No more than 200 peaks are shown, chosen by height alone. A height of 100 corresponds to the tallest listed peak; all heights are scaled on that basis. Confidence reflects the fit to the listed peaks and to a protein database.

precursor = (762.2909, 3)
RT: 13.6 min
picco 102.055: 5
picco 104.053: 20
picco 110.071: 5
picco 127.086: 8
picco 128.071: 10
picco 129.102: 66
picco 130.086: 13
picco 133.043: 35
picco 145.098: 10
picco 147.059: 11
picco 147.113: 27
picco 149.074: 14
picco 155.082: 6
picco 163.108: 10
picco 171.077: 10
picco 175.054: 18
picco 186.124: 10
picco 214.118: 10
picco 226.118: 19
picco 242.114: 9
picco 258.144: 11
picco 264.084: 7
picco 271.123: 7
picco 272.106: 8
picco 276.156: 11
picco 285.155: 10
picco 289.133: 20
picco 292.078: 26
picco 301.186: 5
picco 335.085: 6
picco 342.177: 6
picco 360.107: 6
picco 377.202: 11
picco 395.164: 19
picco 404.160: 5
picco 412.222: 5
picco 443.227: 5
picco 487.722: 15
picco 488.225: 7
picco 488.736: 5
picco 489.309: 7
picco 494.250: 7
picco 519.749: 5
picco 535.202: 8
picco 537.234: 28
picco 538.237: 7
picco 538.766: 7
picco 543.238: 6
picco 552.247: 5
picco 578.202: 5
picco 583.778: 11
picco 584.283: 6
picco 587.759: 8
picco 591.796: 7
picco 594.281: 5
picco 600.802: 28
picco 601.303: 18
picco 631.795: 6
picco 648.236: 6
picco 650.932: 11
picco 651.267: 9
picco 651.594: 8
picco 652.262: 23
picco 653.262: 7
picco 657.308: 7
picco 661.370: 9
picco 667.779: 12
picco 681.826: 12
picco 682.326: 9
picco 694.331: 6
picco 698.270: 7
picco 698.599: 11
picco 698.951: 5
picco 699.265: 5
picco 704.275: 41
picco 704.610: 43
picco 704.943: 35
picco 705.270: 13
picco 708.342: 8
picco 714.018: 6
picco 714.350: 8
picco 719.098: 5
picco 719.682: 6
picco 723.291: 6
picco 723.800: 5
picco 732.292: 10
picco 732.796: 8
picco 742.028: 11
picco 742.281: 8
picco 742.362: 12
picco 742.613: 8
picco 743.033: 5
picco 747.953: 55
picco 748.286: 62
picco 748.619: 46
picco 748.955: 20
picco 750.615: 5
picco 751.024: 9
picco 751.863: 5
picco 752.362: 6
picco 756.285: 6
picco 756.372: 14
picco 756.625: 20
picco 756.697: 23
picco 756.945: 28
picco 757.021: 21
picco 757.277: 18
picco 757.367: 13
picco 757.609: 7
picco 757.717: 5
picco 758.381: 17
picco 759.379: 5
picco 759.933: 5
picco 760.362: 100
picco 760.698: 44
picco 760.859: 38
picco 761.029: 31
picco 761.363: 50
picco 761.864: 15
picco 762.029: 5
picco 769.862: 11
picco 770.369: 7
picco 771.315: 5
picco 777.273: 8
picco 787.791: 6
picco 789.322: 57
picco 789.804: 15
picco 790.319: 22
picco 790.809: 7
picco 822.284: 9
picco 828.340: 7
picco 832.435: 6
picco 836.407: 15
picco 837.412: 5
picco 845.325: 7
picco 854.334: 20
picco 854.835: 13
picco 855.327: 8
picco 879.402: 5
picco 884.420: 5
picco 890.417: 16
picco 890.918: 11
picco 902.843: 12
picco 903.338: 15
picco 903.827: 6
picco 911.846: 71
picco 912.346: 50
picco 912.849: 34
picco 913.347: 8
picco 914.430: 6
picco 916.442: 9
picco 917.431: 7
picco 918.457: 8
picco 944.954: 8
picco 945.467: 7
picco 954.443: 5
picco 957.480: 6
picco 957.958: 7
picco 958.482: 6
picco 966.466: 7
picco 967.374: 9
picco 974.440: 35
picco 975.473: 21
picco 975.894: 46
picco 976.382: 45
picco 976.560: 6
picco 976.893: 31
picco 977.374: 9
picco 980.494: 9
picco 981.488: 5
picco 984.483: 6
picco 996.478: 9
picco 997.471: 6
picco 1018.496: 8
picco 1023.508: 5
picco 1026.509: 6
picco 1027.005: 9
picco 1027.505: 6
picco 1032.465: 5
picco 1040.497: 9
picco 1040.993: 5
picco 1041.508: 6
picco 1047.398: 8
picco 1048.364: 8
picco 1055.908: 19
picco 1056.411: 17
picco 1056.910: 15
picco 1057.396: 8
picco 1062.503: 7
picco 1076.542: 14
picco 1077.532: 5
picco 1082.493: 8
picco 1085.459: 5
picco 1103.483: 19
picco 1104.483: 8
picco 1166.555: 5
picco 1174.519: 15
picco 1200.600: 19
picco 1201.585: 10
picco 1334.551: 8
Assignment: (carb)-MC(cam)KDEDEC(cam)AEGKHDC(cam)TEK
ID confidence: 0.85
Elemental formula: C86H137N27O38S4; Calculated mass: 2283.8501 Da; Error: +0.4 ppm; Intensity explained: 41%; Backbone bonds with an ion: 16 of 17; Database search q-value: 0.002; From protein: Fibrillin-1 (Fbn1, Q61554); Protein positions: 2246-2263; Organism: Mus musculus; Precursor neutral mass: 2283.851 Da
Assignments: 147.113: y1+, 276.156: y2+, 377.202: y3+, 537.234: y4+, 652.262: y5+, 789.322: y6+, 395.164: y6++, 974.440: y8+, 487.722: y8++, 1103.483: y9+, 552.247: y9++, 1174.519: y10+, 587.759: y10++, 1334.551: y11+, 667.779: y11++, 732.292: y12++, 789.804: y13++, 854.334: y14++, 911.846: y15++, 975.894: y16++, 650.932: y16+++, 1055.908: y17++, 704.275: y17+++, 175.054: b1+, 335.085: b2+, 578.202: b4+, 822.284: b6+, 129.102: y1-H2O+, 130.086: y1-NH3+, 258.144: y2-H2O+, 771.315: y6-H2O+, 1085.459: y9-H2O+, 543.238: y9-H2O++, 723.291: y12-H2O++, 845.325: y14-H2O++, 902.843: y15-H2O++, 967.374: y16-NH3++, 1047.398: y17-NH3++, 147.059: a1+, 756.285: parent-H2O+++, 756.625: parent-NH3+++, 360.107: DED internal, 404.160: C(cam)KD internal, 102.055: immonium E, 104.053: immonium M, 110.071: immonium H, 133.043: immonium C(cam), 488.225: y8++ 13C, 538.237: y4+ 13C, 651.267: y16+++ 13C, 653.262: y5+ 13C, 704.610: y17+++ 13C, 704.943: y17+++ 13C2, 732.796: y12++ 13C, 790.319: y6+ 13C, 854.835: y14++ 13C, 903.338: y15-H2O++ 13C, 912.346: y15++ 13C, 912.849: y15++ 13C2, 913.347: y15++ 13C3, 1056.411: y17++ 13C, 1056.910: y17++ 13C2, 1104.483: y9+ 13C

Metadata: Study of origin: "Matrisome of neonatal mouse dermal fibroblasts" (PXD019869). Organism of origin: Mus musculus. Sample details: material: extracellular matrix deposited by neonatal dermal fibroblasts; genotype: Spag17 heterozygous; extract: decellularized matrix, urea solubilized, deglycosylated, Lys-C/trypsin digest. Enzyme: trypsin. The experiment used LTQ Orbitrap Velos as its mass spectrometer.